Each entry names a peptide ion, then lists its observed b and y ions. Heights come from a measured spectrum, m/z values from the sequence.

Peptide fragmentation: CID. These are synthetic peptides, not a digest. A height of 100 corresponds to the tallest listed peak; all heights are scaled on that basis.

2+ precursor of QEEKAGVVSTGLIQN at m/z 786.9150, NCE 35
BEGIN PEAKS
258.108/3% = b2
261.119/17% = y2
374.203/13% = y3
387.151/6% = b3
487.287/4% = y4
515.246/4% = b4
543.775/3% = b11++
544.309/13% = y5
586.283/9% = b5
593.843/3% = y12++
600.317/21% = b12++
643.305/10% = b6
645.357/26% = y6
656.859/17% = b13++
658.364/9% = y13++
720.888/100% = b14++
722.886/9% = y14++
732.389/86% = y7
742.373/58% = b7
831.457/52% = y8
841.441/54% = b8
928.473/14% = b9
930.525/9% = y9
987.547/16% = y10
1029.521/16% = b10
1058.584/16% = y11
1086.543/6% = b11
1186.679/5% = y12
1199.627/25% = b12
1312.711/51% = b13
1315.722/6% = y13
END PEAKS

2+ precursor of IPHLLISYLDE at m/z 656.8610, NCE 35
BEGIN PEAKS
263.087/35% = y2
348.203/3% = b3
376.171/15% = y3
461.287/7% = b4
469.279/9% = b8++
525.821/15% = b9++
539.235/15% = y4
574.371/28% = b5
583.334/88% = b10++
600.319/7% = y10++
626.267/46% = y5
687.455/66% = b6
739.351/13% = y6
774.487/15% = b7
852.435/4% = y7
937.551/37% = b8
965.519/3% = y8
1050.635/100% = b9
1165.662/31% = b10
END PEAKS

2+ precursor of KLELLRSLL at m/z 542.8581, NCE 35
BEGIN PEAKS
242.186/7% = b2
242.660/4% = b4++
245.186/1% = y2
371.229/6% = b3
377.253/2% = b6++
420.769/5% = b7++
422.269/2% = y7++
477.311/60% = b8++
478.811/4% = y8++
484.313/9% = b4
488.319/15% = y4
597.397/5% = b5
601.403/24% = y5
714.487/37% = y6
753.498/6% = b6
840.530/4% = b7
843.530/100% = y7
953.614/4% = b8
956.614/79% = y8
END PEAKS

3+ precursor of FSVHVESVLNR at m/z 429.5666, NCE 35
BEGIN PEAKS
175.119/1% = y1
201.627/4% = y3++
235.108/9% = b2
236.121/2% = b4++
251.161/3% = y4++
285.655/3% = b5++
289.162/15% = y2
294.677/3% = y5++
350.177/13% = b6++
393.693/8% = b7++
402.246/62% = y3
408.732/4% = y7++
443.227/5% = b8++
471.235/5% = b4
477.262/7% = y8++
499.769/3% = b9++
501.314/8% = y4
526.796/88% = y9++
570.303/100% = b5
588.346/21% = y5
699.346/7% = b6
717.389/6% = y6
786.378/9% = b7
816.457/4% = y7
885.446/5% = b8
END PEAKS

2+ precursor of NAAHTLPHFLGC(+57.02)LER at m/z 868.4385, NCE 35
BEGIN PEAKS
394.183/5% = b4
417.246/1% = y3
495.231/23% = b5
564.785/5% = y9++
577.276/2% = y4
580.304/5% = b11++
608.315/26% = b6
634.298/9% = y5
671.850/1% = y11++
705.368/3% = b7
740.380/27% = y12++
747.382/7% = y6
775.898/8% = y13++
781.383/3% = b14++
811.417/3% = y14++
842.427/7% = b8
894.450/8% = y7
989.495/3% = b9
1031.509/3% = y8
1102.579/6% = b10
1128.562/100% = y9
1241.646/16% = y10
1342.694/16% = y11
1479.753/4% = y12
1561.758/3% = b14
END PEAKS

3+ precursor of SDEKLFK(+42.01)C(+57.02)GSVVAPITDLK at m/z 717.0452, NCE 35
BEGIN PEAKS
260.197/3% = y2
332.109/1% = b3
343.708/6% = y6++
375.224/1% = y3
379.226/1% = y7++
428.761/3% = y8++
445.735/1% = b7++
460.204/5% = b4
476.271/2% = y4
478.295/4% = y9++
521.811/2% = y10++
525.750/3% = b8++
554.261/6% = b9++
573.288/3% = b5
589.356/36% = y5
597.777/28% = b10++
630.337/7% = y12++
647.311/41% = b11++
686.408/89% = y6
696.845/97% = b12++
720.356/1% = b6
732.364/42% = b13++
757.445/74% = y7
780.890/1% = b14++
788.924/2% = y14++
837.432/4% = b15++
845.466/1% = y15++
856.514/100% = y8
887.956/6% = b16++
890.462/10% = b7
909.513/2% = y16++
945.469/10% = b17++
955.582/13% = y9
974.035/3% = y17++
1002.011/9% = b18++
1042.614/3% = y10
1050.492/1% = b8
1099.636/2% = y11
1107.514/2% = b9
1194.546/4% = b10
1259.666/1% = y12
1293.614/3% = b11
1463.720/1% = b13
END PEAKS

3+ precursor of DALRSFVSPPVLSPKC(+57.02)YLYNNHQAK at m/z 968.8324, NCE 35
BEGIN PEAKS
346.208/6% = y3
438.732/3% = b8++
456.257/9% = b4
483.267/11% = y4
487.259/9% = b9++
494.254/11% = y8++
535.785/11% = b10++
543.289/5% = b5
575.786/3% = y9++
585.319/16% = b11++
597.310/10% = y5
641.861/11% = b12++
655.801/8% = y10++
685.377/10% = b13++
690.357/9% = b6
711.353/25% = y6
719.848/10% = y11++
733.904/4% = b14++
768.375/77% = y12++
789.425/44% = b7
797.951/4% = b15++
811.891/27% = y13++
868.433/20% = y14++
874.417/46% = y7
876.457/100% = b8
877.967/53% = b16++
917.967/4% = y15++
959.498/16% = b17++
973.510/3% = b9
987.501/22% = y8
1015.020/38% = y17++
1016.040/28% = b18++
1058.536/22% = y18++
1070.563/3% = b10
1097.572/6% = b19++
1108.070/8% = y19++
1150.564/25% = y9
1154.593/25% = b20++
1169.631/57% = b11
1181.604/8% = y20++
1211.615/35% = b21++
1225.120/18% = y21++
1280.144/46% = b22++
1282.715/57% = b12
1310.595/35% = y10
1344.174/6% = b23++
1369.747/96% = b13
1379.692/5% = b24++
1438.690/8% = y11
1535.742/34% = y12
1594.895/5% = b15
1622.774/15% = y13
1735.858/4% = y14
END PEAKS

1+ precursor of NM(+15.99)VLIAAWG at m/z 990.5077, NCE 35
BEGIN PEAKS
361.154/1% = b3
474.238/3% = b4
587.322/6% = b5
630.361/2% = y6
658.359/8% = b6
729.429/34% = y7
915.476/100% = b8
END PEAKS

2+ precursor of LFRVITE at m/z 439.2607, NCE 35
BEGIN PEAKS
148.060/27% = y1
249.108/72% = y2
261.160/8% = b2
309.184/2% = y5++
315.210/2% = b5++
362.192/4% = y3
365.734/18% = b6++
382.719/24% = y6++
417.261/11% = b3
461.261/4% = y4
516.329/9% = b4
617.362/30% = y5
629.413/100% = b5
730.461/57% = b6
764.430/10% = y6
END PEAKS

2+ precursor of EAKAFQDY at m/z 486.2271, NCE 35
BEGIN PEAKS
182.081/96% = y1
201.087/4% = b2
297.108/67% = y2
329.182/5% = b3
338.177/1% = b6++
386.187/38% = y6++
395.690/29% = b7++
400.219/2% = b4
425.167/21% = y3
547.287/4% = b5
572.235/8% = y4
643.272/15% = y5
675.346/9% = b6
771.367/83% = y6
790.373/100% = b7
842.404/1% = y7
END PEAKS

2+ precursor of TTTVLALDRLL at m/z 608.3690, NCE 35
BEGIN PEAKS
203.103/2% = b2
245.186/10% = y2
401.287/9% = y3
403.219/6% = b4
486.280/100% = b9++
507.321/6% = y9++
516.303/44% = b5
542.822/88% = b10++
587.340/10% = b6
629.398/37% = y5
700.424/50% = b7
813.519/33% = y7
815.451/7% = b8
912.588/5% = y8
971.552/81% = b9
1013.635/10% = y9
1084.636/25% = b10
END PEAKS